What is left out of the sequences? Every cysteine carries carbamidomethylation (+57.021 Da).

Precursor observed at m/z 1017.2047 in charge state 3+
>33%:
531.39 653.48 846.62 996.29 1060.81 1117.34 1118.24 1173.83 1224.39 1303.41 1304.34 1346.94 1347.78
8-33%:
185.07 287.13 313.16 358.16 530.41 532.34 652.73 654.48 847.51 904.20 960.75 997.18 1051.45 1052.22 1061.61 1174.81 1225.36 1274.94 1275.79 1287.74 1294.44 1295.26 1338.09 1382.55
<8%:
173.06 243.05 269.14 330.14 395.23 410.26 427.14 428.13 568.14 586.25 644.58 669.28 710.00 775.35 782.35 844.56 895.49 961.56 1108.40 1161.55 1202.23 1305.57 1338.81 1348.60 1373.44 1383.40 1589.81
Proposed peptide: DGNASGTTLLEALDCILPPTR[Label:13C(6)15N(4)]PTDK[Label:13C(6)15N(2)]PLR[Label:13C(6)15N(4)]
Match confidence: 0.99
PTMs: a heavy SILAC label on R21, a heavy SILAC label on K25 and a heavy SILAC label on R28
Molecular formula: C111[13C]18H217N27[15N]10O44S
Theoretical neutral mass: 3048.5908 Da
Intensity explained: 69%
Neutral mass: 3048.592 Da
Residues the ladder does not order: D1-G2, C15-I16, P18-R21, P22-D24, P26-L27
Interpreted peaks:
- y1, 185.07
- y3, 395.23
- y4, 531.39
- y7, 844.56
- y11(2+), 653.48
- y12(2+), 710.00
- y14(2+), 846.62
- y15(2+), 904.20
- y16(2+), 960.75
- y17(2+), 996.29
- y18(2+), 1060.81
- y19(2+), 1117.34
- y20(2+), 1173.83
- y21(2+), 1224.39
- y22(2+), 1274.94
- y23(2+), 1303.41
- y24(2+), 1346.94
- y25(2+), 1382.55
- b2, 173.06
- b3, 287.13
- b4, 358.16
- b11(2+), 530.41
- y11-H2O, 1287.74
- y23-H2O(2+), 1294.44
- y25-H2O(2+), 1373.44
- b3-H2O, 269.14
- b5-H2O, 427.14
- b7-NH3, 586.25
- a4, 330.14
- y24-H2O(2+) or y24-NH3(2+), 1338.09
- y4 M+1, 532.34

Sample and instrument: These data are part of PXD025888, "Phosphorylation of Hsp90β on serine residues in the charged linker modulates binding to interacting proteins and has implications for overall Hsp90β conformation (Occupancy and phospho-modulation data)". Organism(s): Homo sapiens. The experiment used Orbitrap Fusion as its mass spectrometer. Fragment masses are of low resolution, good to about 0.5 m/z.